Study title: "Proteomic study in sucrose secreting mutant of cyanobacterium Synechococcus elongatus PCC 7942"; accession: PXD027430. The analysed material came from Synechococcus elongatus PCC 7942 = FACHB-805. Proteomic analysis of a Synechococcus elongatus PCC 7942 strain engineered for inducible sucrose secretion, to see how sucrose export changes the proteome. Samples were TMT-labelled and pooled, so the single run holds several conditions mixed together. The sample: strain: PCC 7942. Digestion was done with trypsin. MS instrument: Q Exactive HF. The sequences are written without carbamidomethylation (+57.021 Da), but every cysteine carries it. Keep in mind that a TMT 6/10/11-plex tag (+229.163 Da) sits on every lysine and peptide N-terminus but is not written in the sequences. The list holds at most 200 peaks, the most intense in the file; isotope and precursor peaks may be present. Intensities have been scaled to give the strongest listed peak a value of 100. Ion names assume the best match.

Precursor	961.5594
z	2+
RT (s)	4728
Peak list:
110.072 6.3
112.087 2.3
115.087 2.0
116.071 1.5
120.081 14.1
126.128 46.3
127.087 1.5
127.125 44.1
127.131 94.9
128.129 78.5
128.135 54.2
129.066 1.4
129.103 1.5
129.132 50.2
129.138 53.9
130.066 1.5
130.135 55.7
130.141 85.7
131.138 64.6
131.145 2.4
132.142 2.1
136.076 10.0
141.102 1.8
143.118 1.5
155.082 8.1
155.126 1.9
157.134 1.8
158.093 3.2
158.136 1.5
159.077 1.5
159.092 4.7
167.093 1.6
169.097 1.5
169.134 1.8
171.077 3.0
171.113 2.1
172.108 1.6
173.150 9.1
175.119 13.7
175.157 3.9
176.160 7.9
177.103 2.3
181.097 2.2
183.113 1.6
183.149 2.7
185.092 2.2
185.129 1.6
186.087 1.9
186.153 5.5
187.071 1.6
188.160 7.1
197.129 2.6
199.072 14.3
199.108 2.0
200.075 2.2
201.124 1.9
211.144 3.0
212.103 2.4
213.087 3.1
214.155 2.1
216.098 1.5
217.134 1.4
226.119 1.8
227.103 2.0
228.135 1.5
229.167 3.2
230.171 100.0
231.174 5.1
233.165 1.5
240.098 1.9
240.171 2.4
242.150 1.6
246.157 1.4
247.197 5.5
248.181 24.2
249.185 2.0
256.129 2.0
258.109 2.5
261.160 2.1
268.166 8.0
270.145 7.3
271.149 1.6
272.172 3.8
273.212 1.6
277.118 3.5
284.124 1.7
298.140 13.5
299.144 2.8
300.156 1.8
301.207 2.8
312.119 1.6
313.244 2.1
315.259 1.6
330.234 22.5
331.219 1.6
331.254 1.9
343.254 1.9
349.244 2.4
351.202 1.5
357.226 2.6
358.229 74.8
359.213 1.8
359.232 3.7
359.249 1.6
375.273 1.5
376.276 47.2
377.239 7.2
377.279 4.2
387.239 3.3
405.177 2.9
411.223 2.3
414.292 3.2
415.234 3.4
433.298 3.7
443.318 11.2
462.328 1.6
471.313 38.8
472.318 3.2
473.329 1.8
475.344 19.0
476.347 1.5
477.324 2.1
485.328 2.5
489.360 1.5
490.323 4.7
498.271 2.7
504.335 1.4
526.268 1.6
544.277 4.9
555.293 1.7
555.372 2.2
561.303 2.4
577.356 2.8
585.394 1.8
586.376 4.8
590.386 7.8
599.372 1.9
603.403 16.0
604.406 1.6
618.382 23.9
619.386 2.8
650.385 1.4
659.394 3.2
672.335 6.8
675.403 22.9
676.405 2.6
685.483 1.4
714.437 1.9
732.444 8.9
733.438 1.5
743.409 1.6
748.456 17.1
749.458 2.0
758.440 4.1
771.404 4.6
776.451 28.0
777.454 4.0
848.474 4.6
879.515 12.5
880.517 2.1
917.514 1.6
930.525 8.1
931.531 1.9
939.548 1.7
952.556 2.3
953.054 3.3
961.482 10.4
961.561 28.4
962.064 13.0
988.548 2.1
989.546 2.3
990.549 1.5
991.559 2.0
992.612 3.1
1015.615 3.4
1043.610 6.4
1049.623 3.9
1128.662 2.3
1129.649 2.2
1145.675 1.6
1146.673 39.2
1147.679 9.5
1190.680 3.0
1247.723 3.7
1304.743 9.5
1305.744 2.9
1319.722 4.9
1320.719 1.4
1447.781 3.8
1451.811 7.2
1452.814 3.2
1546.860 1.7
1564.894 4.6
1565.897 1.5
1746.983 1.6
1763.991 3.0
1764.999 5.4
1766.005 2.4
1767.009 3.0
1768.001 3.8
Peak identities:
376.276	y1
475.344	y2
603.403	y3
732.444	y4
879.515	y5
1049.623	y7
1146.673	y8
1247.723	y9
1304.743	y10
1451.811	y11
1564.894	y12
358.229	b1
471.313	b2
618.382	b3
675.403	b4
776.451	b5
930.525	b7
1043.610	b8
1190.680	b9
1319.722	b10
1447.781	b11
1546.860	b12
359.249	y1-NH3
585.394	y3-H2O
586.376	y3-NH3
714.437	y4-H2O
1128.662	y8-H2O
1129.649	y8-NH3
758.440	b5-H2O
330.234	a1
443.318	a2
590.386	a3
748.456	a5
1015.615	a8
952.556	precursor-H2O 2+
953.054	precursor-NH3 2+
961.561	precursor 2+
127.087	internal-PG-CO
143.118	internal-GL-CO
155.082	internal-PG
159.077	internal-GT
171.113	internal-GL
181.097	internal-TP-H2O
199.108	internal-TP
228.135	internal-QV
233.165	internal-LF-CO
240.098	internal-EQ-H2O
256.129	internal-GTP
258.109	internal-EQ
261.160	internal-LF
268.166	internal-PGL
277.118	internal-FE
405.177	internal-FEQ
415.234	internal-PGLF
544.277	internal-PGLFE
672.335	internal-PGLFEQ
120.081	Imm-F
230.171	cleaved tag
126.128	reporter
127.125	reporter
127.131	reporter
128.129	reporter
128.135	reporter
129.132	reporter
129.138	reporter
130.135	reporter
130.141	reporter
131.138	reporter
131.145	reporter
132.142	reporter isotope
231.174	cleaved tag isotope
359.232	b1 isotope
377.279	y1 isotope
472.318	b2 isotope
476.347	y2 isotope
604.406	y3 isotope
619.386	b3 isotope
676.405	b4 isotope
749.458	a5 isotope
777.454	b5 isotope
880.517	y5 isotope
931.531	b7 isotope
962.064	precursor 2+ isotope
1147.679	y8 isotope
1305.744	y10 isotope
1320.719	b10 isotope
1452.814	y11 isotope
1565.897	y12 isotope
Sequence: QLFGTPGLFEQVK (99%)
Calculated monoisotopic mass: 1921.1079 Da
Mass error: -1.9 ppm
Intensity explained: 79%
Cleavages seen: 12 of 12
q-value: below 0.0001
Observed mass: 1921.104 Da
Order not shown by the fragments: none